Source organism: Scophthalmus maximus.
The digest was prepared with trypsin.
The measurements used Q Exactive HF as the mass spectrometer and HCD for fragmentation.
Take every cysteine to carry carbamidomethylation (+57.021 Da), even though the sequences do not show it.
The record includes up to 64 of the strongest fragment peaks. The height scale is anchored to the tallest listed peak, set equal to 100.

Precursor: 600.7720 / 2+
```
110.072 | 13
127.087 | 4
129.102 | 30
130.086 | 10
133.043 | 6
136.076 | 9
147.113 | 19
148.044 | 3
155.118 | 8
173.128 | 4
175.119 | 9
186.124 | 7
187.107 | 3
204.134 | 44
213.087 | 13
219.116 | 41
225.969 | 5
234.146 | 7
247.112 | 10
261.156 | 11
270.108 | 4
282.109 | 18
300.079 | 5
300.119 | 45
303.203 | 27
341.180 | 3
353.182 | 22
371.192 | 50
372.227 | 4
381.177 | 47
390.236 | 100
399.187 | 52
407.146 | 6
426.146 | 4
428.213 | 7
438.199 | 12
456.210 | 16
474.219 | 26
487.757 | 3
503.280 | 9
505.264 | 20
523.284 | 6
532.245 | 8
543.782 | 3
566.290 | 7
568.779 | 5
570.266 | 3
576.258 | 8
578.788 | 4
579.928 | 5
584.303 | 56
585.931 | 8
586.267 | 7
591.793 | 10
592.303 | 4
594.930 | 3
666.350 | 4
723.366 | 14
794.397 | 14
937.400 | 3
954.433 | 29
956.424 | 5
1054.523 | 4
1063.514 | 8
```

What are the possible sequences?
M[+15.9949]VCAGYLEGGK (0.99)

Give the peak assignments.
- 147.113: y(1)
- 204.134: y(2)
- 261.156: y(3)
- 503.280: y(5)
- 666.350: y(6)
- 723.366: y(7)
- 794.397: y(8)
- 954.433: y(9)
- 247.112: b(2)
- 407.146: b(3)
- 129.102: y(1)-H2O
- 130.086: y(1)-NH3
- 186.124: y(2)-H2O
- 187.107: y(2)-NH3
- 353.182: y(7)-H2O²⁺
- 937.400: y(9)-NH3
- 219.116: a(2)
- 133.043: immonium C(cam)
- 136.076: immonium Y

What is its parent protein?
trypsin (LOC118313152, A0A2U9AXA6), residues 183 to 193.

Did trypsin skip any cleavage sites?
No missed cleavages.